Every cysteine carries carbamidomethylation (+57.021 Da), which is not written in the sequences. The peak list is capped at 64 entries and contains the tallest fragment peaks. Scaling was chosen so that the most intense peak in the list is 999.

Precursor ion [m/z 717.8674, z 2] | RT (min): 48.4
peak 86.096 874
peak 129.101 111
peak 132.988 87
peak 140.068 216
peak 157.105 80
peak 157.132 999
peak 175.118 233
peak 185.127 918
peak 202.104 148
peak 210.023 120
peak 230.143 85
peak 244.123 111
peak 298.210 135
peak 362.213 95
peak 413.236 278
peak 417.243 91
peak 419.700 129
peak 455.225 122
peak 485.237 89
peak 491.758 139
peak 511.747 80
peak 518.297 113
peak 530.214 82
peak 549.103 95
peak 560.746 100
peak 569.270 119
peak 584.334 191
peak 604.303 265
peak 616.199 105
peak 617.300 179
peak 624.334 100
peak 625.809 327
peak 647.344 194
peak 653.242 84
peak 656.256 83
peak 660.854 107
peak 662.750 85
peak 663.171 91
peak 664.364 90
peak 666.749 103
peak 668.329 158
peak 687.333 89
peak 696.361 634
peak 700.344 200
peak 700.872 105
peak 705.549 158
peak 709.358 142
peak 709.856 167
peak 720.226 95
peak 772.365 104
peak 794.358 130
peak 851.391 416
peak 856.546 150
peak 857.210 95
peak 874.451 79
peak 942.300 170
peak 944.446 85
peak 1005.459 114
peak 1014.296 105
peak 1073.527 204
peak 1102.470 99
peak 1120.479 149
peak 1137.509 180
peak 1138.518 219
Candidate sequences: {"AIIDK[Carbamyl]GM[Oxidation]ETLER": "90%"}
PTMs: carbamylation on K5 and oxidation on M7
Formula: C59H103N17O22S
Theoretical neutral mass: 1433.7184 Da
From protein: Phosphoesterase (hflC, I3R2N0)
Residues: 255-266
Species: Haloferax mediterranei
Fragment ions: 175.12 (y1+); 417.24 (y3+); 518.30 (y4+); 647.34 (y5+); 794.36 (y6+); 851.39 (y7+); 511.75 (y8++); 1137.51 (y9+); 569.27 (y9++); 625.81 (y10++); 185.13 (b2+); 298.21 (b3+); 413.24 (b4+); 584.33 (b5+); 1005.46 (y8-NH3+); 1120.48 (y9-NH3+); 560.75 (y9-NH3++); 617.30 (y10-NH3++); 624.33 (b6-NH3+); 157.13 (a2+); 709.36 (precursor-NH3++); 86.10 (Imm-L/I); 709.86 (precursor-NH3++ isotope); 1138.52 (y9+ isotope)

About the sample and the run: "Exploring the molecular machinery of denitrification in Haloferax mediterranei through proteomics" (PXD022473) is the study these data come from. The sample derives from Haloferax mediterranei ATCC 33500. Recorded for this sample: strain: R-4 (ATCC 33500); material: membrane fraction (detergent micelles); genotype: wild type; treatment: anaerobic with 50 mM nitrate (denitrifying); time: 6 days anaerobic incubation; medium: 20% salt water with 0.5% yeast extract; extract: Triton X-100 solubilised membrane proteins; method: reversed-phase peptide LC, positive ESI QTOF, Auto MS/MS. Enzyme used for proteolysis: trypsin. Peptide fragmentation: CID.